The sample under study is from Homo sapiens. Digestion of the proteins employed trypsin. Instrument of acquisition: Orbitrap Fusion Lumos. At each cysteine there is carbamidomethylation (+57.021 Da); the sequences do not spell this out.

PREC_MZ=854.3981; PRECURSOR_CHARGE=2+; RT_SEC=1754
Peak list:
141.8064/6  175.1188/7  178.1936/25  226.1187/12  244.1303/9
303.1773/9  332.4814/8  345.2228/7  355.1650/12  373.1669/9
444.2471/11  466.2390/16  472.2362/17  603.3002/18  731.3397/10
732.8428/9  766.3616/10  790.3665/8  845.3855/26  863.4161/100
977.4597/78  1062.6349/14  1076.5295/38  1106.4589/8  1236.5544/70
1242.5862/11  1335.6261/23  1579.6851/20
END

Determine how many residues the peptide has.
Residues: 13.

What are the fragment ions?
  175.12 y1
  226.12 b2-H2O
  244.13 b2
  303.18 y2
  355.17 b3-H2O
  373.17 b3
  444.25 a4
  466.24 y3
  472.24 b4
  603.30 y4
  731.34 b6
  732.84 y11++
  766.36 y5
  845.39 b7
  863.42 y6
  977.46 y7
  1076.53 y8
  1236.55 y9
  1335.63 y10
  1579.69 y12

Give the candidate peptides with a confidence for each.
- KDEVCVNPYHYQR, probability 0.99

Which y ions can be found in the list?
y1, y2, y3, y4, y5, y6, y7, y8, y9, y10, y11 and y12.

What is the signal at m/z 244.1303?
The peak at m/z 244.1303 comes from b2, that is, the first 2 residues (KD), charge 1+.

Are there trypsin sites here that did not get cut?
1 left uncut: after K1.